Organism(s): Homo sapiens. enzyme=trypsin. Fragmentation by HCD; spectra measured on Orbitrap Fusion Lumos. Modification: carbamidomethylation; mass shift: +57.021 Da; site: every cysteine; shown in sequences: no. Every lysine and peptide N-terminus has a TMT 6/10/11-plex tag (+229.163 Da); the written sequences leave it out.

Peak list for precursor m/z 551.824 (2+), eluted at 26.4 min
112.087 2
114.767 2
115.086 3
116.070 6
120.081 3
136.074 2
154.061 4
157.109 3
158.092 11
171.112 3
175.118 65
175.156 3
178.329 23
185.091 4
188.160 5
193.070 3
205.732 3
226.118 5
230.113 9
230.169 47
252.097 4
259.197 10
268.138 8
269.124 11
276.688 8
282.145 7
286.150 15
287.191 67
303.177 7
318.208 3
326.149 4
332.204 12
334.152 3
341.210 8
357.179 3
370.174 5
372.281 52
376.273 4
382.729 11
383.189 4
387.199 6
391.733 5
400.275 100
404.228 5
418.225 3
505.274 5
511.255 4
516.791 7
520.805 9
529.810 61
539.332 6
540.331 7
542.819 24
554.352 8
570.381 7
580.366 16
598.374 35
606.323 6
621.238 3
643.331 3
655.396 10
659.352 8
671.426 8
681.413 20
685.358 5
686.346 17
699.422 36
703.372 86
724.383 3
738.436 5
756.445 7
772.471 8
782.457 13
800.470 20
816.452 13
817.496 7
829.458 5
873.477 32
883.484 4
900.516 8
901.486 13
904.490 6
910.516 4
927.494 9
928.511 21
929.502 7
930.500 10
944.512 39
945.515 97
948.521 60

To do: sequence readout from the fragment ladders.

Precursor neutral mass is 1101.633 Da (m/z 551.824, charge state 2+).

y series, read from the C-terminus, beginning at water plus a proton (19.018):
y1 175.118: +156.100 = R
y2 303.177: +128.059 = Q
y3 404.228: +101.051 = T
y4 505.274: +101.046 = T
y5 606.323: +101.049 = T
y6 703.372: +97.049 = P
y7 816.452: +113.080 = L/I
Last y -> MH+ (whole peptide): 286.19 = G with the terminal +229.16

b ladder, read from the N-terminal end, beginning with a proton (1.007):
b1 287.191: +286.184 = G with the terminal +229.16
b2 400.275: +113.084 = L/I
b4 598.374: +198.099 = perhaps P + T (order unknown)
b5 699.422: +101.048 = T
b6 800.470: +101.048 = T
(MH+ - H2O) less the final b ion: 284.16 = perhaps Q + R (order unknown)

So the match is GLPTTTQR, and its mass works out to 1101.635 Da. The steps do not tell L from I, so the letters chosen there are not shown by the ladders.

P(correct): 99%
Annotation:
175.118 → y1
303.177 → y2
404.228 → y3
505.274 → y4
606.323 → y5
703.372 → y6
816.452 → y7
287.191 → b1
400.275 → b2
598.374 → b4
699.422 → b5
800.470 → b6
157.109 → y1-H2O
158.092 → y1-NH3
286.150 → y2-NH3
387.199 → y3-NH3
685.358 → y6-H2O
686.346 → y6-NH3
580.366 → b4-H2O
681.413 → b5-H2O
782.457 → b6-H2O
910.516 → b7-H2O
259.197 → a1
372.281 → a2
570.381 → a4
671.426 → a5
772.471 → a6
542.819 → p-H2O++
230.113 → internal-TQ
112.087 → imm R-NH3
230.169 → whole tag